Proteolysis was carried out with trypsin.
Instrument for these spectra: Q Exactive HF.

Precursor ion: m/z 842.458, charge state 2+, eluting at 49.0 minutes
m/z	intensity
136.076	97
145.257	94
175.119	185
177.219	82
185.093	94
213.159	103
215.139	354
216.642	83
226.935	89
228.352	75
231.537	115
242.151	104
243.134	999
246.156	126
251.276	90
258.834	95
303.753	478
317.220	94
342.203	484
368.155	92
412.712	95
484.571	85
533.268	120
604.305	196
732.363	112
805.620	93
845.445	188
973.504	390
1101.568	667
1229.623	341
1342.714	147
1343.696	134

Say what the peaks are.
175.119 is y1; 246.156 is y2; 533.268 is y5; 604.305 is y6; 732.363 is y7; 845.445 is y8; 973.504 is y9; 1101.568 is y10; 1229.623 is y11; 1342.714 is y12; 243.134 is b2; 342.203 is b3; 215.139 is a2; 213.159 is internal VL; 242.151 is internal LQ

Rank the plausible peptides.
LEVLQQQLQAASEAR - near certain, 99%

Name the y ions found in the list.
y1, y2, y5, y6, y7, y8, y9, y10, y11 and y12.

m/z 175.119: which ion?
What appears at m/z 175.119 is y1, namely the last residue (R), charge 1+.